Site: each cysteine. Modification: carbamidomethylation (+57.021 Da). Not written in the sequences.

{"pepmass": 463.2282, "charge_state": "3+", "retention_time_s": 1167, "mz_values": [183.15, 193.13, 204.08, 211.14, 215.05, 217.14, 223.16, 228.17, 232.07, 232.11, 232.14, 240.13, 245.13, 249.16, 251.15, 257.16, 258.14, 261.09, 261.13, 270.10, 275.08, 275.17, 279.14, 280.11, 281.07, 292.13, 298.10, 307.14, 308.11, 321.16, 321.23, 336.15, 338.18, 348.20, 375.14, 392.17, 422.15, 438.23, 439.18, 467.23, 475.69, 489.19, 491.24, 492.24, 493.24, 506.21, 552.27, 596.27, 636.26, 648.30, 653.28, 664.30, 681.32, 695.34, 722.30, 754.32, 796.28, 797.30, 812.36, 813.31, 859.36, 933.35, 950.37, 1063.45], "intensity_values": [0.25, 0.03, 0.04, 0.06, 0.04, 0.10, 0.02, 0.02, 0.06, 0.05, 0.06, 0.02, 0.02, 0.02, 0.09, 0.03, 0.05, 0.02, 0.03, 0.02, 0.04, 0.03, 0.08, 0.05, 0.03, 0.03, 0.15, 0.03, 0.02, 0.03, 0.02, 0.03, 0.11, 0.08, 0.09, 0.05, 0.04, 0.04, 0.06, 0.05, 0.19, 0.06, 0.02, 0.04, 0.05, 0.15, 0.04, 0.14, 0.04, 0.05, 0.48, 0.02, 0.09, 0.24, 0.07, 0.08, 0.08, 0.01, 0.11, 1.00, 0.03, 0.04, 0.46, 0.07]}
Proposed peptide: VKPIHCFNCGR
Assignment confidence: 99%
Molecular formula: C59H94N20O15S2; Theoretical neutral mass: 1386.6649 Da; Matched intensity: 59%; Cleavages seen: 8 of 10; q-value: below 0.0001; Protein: 40S ribosomal protein S26 (LMXM_28_0540, E9AZL5); Order not shown by the fragments: V1-K2, G10-R11
Peak labels: b2-NH3 (211.14), IH-CO internal (223.16), b2 (228.17), y2 (232.14), IH internal (251.15), HC-CO internal (270.10), NC internal (275.08), CF-CO internal (280.11), HC internal (298.10), CF internal (308.11), PIH internal (348.20), y3-NH3 (375.14), y3 (392.17), CFN internal (422.15), y7++ (475.69), y4-NH3 (489.19), y4 (506.21), y5-NH3 (636.26), y5 (653.28), y6-NH3 (796.28), y6 (813.31), y7-NH3 (933.35), y7 (950.37), y8 (1063.45)

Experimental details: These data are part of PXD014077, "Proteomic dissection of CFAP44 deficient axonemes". The sample was sourced from Leishmania mexicana MHOM/GT/2001/U1103. The sample: strain: MHOM/GT/2001/U1103 Cas9 T7; material: flagellar skeletons (axonemes) of promastigotes; genotype: parental (Cas9 T7); extract: detergent- and salt-insoluble flagellar skeleton fraction. The peptides come from proteins digested with trypsin. Instrument used: Q Exactive. Fragmentation used: HCD.